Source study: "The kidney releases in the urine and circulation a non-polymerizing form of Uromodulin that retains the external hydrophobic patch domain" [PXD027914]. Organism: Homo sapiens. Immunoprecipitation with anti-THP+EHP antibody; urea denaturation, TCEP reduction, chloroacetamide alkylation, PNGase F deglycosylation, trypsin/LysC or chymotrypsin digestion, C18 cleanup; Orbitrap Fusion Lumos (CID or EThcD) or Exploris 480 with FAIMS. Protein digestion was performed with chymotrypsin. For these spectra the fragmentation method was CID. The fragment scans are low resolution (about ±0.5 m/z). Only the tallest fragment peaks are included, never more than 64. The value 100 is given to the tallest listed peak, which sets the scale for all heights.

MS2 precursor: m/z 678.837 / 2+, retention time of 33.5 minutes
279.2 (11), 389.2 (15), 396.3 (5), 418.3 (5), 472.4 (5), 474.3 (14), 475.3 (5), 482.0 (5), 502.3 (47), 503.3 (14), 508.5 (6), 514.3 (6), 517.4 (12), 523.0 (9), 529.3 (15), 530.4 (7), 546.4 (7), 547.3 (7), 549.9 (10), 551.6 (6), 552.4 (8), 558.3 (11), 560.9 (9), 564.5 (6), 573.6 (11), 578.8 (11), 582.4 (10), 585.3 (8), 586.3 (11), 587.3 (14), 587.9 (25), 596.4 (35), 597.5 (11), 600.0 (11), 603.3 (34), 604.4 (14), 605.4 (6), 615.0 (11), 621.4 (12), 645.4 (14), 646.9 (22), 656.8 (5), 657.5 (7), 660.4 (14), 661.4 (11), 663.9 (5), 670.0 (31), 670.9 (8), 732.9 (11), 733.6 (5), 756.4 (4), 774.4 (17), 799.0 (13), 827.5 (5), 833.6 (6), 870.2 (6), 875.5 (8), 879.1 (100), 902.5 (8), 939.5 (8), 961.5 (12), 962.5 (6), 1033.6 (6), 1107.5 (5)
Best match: SAMKKVETNMAF - confident, 99%
Modified residues: none; Molecular formula: C58H97N15O18S2; Intensity explained: 22%; Cleavages seen: 8 of 11; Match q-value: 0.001; Protein's organism: Homo sapiens
Annotation:
ion	m/z
b11++	596.4
precursor-H2O++	670.0
b7	774.4
b5-NH3	529.3
b6	645.4
y10++	600.0
b10++	560.9
y8	939.5
b8	875.5
b5-NH3 iso1	530.4
b5	546.4
b4	418.3
y4	482.0
b7-H2O	756.4